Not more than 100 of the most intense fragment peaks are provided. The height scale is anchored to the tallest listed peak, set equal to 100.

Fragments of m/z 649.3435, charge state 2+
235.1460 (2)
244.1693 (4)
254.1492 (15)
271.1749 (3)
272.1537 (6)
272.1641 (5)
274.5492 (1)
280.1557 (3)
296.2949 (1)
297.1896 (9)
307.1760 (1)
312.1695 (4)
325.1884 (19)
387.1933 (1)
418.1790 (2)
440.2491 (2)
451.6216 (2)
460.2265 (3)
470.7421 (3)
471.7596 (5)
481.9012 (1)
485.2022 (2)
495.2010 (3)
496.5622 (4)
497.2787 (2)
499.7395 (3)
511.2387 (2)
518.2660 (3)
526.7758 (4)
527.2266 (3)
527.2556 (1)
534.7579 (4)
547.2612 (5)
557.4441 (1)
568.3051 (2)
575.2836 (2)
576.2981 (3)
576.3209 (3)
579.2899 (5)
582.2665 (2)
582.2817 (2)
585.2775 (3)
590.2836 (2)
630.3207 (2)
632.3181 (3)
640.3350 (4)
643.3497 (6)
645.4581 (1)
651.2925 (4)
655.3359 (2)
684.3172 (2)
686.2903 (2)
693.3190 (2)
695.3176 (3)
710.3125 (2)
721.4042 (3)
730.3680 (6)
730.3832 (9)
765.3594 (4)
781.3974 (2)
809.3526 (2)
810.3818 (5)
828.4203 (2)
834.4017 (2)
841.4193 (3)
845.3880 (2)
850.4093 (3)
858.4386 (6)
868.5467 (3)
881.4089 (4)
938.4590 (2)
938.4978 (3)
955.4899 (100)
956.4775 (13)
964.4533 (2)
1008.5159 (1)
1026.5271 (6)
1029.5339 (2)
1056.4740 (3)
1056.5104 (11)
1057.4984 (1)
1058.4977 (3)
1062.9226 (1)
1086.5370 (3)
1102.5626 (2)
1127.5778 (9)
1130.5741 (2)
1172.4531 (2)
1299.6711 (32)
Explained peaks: 643.3497 = y5, 730.3832 = y6, 858.4386 = y7, 955.4899 = y8, 1026.5271 = y9, 1127.5778 = y10, 272.1641 = b3, 440.2491 = b5, 568.3051 = b6, 655.3359 = b7, 841.4193 = y7-NH3, 938.4590 = y8-NH3, 1008.5159 = y9-H2O, 254.1492 = b3-H2O, 325.1884 = b4-H2O, 244.1693 = a3, 640.3350 = parent-H2O++, 485.2022 = int. SFSY, 710.3125 = int. PQSFSY
Sequence: GLTAPQSFSYVK
Estimated confidence: firm, 99%
Next best: -
Monoisotopic mass: 1296.6714 Da
Explained intensity: 45%
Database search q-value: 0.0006
Protein: ASCH domain-containing protein (Fjoh_3659, A5FDQ4)
Position in protein: 112-123
Taxon: Flavobacterium johnsoniae
Observed mass: 1296.672 Da
Peptide ends: one end was not made by the enzyme
Residues whose order the peaks leave open: G1-L2, F8-K12

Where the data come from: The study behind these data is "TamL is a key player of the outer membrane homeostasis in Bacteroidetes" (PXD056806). The sample was prepared from Flavobacterium johnsoniae. The sample: medium: CYE medium. Peptides were generated by digestion with trypsin. Data were collected on timsTOF Pro.